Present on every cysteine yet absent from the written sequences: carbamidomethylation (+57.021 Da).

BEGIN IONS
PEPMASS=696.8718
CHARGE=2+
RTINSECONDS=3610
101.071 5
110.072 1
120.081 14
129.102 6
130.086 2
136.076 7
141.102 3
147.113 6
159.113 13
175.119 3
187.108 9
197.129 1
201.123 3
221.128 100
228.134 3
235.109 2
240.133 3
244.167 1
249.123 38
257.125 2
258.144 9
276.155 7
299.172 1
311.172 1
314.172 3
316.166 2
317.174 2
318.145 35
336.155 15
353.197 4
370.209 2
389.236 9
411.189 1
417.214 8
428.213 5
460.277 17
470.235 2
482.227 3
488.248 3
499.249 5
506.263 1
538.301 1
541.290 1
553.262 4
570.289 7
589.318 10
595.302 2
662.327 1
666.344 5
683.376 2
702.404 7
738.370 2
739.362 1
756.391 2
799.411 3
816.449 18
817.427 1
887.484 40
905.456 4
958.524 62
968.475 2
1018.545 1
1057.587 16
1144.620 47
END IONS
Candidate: TFSVAANLEAIEK
Confidence: 99%
Modifications: none; Theoretical neutral mass: 1391.7296 Da; Error: -0.4 ppm; Matched intensity: 86%; Bond coverage: 11 of 12; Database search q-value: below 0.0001; Protein match: AMP-dependent synthetase/ligase domain-containing protein (SMACR_06058, A0A8S8ZJX8); Position in protein: 342-354; Protein's organism: Sordaria macrospora; Observed mass: 1391.729 Da; Order not fixed by the main ion series: T1-F2
Identified fragments:
ion	m/z
y1 +K	147.113
y2 +E	276.155
y3 +I	389.236
y4 +A	460.277
y5 +E	589.318
y6 +L	702.404
y7 +N	816.449
y8 +A	887.484
y9 +A	958.524
y10 +V	1057.587
y11 +S	1144.620
b2 +TF	249.123
b3 +S	336.155
b5 +VA	506.263
y1-H2O	129.102
y1-NH3	130.086
y2-H2O	258.144
y7-NH3	799.411
b3-H2O	318.145
b4-H2O	417.214
b5-H2O	488.248
a2	221.128
int SV-CO	159.113
int SV	187.108
int NL	228.134
int FS	235.109
int AAN	257.125
int ANL	299.172
int LEA	314.172
int AANL	370.209
int ANLE	428.213
imm. F	120.081

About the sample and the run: organism=Sordaria macrospora. Experimental condition: strain: R19027 (wild type); genotype: wild type; genome: PRJNA391581; material: mycelium; time: 7 days; medium: BMM liquid medium; method: trypsin digestion, pH 8. Enzymatic digestion was performed using trypsin.